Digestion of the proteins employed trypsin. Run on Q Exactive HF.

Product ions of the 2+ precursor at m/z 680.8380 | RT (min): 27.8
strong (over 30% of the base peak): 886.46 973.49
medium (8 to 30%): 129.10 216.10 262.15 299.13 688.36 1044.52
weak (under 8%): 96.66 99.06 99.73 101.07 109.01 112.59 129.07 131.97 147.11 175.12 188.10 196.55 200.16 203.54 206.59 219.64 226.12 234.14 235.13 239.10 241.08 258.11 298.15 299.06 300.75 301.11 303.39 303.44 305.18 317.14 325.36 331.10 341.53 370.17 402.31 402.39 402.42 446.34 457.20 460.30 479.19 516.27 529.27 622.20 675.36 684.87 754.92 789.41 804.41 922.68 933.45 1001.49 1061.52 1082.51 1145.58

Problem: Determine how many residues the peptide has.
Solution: 13 amino acid residues.

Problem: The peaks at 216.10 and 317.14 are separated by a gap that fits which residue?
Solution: It works out to 101.04, which fits threonine (T) (residue mass 101.05).

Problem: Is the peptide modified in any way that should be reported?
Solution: No, nothing to report.

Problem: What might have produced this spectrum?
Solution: TNTASPTPITDSR
Probability: 0.99
Alternatives: none

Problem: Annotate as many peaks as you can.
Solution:
  175.12 y1
  262.15 y2
  688.36 y6
  789.41 y7
  886.46 y8
  973.49 y9
  1044.52 y10
  1145.58 y11
  216.10 b2
  317.14 b3
  299.13 b3-H2O
  370.17 b4-H2O
  457.20 b5-H2O
  188.10 a2
Looks chimeric with: DGQQEEQELASK, 2+, precursor 681.31. Ions: y1 147.11, y2 234.14, b3 301.11, y3 305.18, y6 675.36, y7 804.41, y8 933.45